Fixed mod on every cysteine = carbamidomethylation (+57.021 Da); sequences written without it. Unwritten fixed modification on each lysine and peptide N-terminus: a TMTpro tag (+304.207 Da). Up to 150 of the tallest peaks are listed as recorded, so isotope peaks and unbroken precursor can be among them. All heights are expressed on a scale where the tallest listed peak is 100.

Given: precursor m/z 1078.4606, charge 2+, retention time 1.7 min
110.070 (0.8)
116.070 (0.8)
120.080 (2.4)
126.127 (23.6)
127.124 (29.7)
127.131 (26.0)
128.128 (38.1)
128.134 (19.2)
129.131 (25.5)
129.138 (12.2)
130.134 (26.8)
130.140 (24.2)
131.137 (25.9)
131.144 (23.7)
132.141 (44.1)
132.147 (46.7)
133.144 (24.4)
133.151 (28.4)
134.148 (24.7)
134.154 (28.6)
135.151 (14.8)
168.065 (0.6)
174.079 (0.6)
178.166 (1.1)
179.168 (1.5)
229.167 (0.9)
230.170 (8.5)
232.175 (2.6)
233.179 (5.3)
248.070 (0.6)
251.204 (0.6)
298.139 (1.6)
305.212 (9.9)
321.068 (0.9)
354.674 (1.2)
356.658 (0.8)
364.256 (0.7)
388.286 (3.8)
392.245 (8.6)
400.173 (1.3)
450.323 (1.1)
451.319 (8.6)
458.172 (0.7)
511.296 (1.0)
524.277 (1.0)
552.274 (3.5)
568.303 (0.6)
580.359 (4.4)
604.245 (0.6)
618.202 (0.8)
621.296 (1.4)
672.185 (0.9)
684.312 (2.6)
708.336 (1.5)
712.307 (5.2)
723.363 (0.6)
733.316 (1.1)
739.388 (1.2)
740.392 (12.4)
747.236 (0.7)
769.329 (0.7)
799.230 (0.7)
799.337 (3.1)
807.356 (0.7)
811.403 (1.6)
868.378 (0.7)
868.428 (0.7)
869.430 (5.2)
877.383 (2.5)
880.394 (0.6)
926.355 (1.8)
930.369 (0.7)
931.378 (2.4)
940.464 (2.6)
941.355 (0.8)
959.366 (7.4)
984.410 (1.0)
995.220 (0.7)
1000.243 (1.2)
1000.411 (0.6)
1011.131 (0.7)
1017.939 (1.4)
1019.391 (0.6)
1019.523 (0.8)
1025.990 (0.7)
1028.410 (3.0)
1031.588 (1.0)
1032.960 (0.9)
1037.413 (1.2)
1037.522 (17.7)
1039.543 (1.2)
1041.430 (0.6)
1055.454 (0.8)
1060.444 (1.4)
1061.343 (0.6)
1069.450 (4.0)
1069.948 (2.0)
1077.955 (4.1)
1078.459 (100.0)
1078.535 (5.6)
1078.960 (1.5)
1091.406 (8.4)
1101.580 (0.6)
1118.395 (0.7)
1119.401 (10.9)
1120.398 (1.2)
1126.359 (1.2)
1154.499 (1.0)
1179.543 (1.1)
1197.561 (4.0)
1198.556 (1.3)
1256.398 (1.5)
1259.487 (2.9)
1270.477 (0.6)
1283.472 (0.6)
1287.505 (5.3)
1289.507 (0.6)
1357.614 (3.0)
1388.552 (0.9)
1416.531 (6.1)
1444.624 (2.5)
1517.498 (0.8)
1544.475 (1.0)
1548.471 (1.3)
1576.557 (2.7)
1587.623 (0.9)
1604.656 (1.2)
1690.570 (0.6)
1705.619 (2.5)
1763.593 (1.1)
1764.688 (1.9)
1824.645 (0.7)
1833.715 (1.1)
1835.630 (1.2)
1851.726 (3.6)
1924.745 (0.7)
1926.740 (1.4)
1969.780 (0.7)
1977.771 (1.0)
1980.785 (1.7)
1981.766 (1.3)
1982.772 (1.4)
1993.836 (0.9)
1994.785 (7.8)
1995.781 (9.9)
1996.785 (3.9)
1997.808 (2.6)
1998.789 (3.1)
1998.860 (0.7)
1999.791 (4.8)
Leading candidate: SCCSCCPAECEK
Match confidence: 0.99
Modifications: only the fixed ones | Chemical formula: C71[13C]14H140N20[15N]4O30S5 | Calculated monoisotopic mass: 2154.9122 Da | Precursor mass error: -2.6 ppm | Explained intensity: 84% | Bond coverage: 11 of 11 | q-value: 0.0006
Annotated peaks:
mz,ion
126.127,reporter ion
127.124,reporter ion
127.131,reporter ion
128.128,reporter ion
128.134,reporter ion
129.131,reporter ion
129.138,reporter ion
130.134,reporter ion
130.140,reporter ion
131.137,reporter ion
131.144,reporter ion
132.141,reporter ion
132.147,reporter ion
133.144,reporter ion
133.151,reporter ion
134.148,reporter ion
134.154,reporter ion
135.151,reporter ion
248.070,internal CS
298.139,internal PAE
305.212,cleaved tag
321.068,internal CC
364.256,a1
392.245,b1
451.319,y1
458.172,internal CPAE
524.277,a2
552.274,b2
580.359,y2
684.312,a3
712.307,b3
723.363,y3-NH3
740.392,y3
799.337,b4
869.430,y4
931.378,a5
940.464,y5
941.355,b5-H2O
959.366,b5
1019.523,y6-H2O
1037.522,y6
1069.450,prec-H2O(2+)
1069.948,prec-H2O(2+) M+1
1078.459,prec(2+)
1078.960,prec(2+) M+1
1091.406,a6
1119.401,b6
1120.398,b6 M+1
1179.543,y7-H2O
1197.561,y7
1198.556,y7 M+1
1259.487,a8
1287.505,b8
1416.531,b9
1444.624,y9
1576.557,b10
1587.623,y10-NH3
1604.656,y10
1705.619,b11
1764.688,y11

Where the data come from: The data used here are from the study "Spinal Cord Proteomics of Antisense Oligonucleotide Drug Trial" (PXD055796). Sampled organism(s): Homo sapiens. Experimental condition: run type: fraction series; material: spinal cord tissue; extract: high-pH reversed-phase peptide fraction; fraction: 55. The sample was digested using trypsin. For these measurements the instrument was Orbitrap Astral and fragmentation was done by HCD.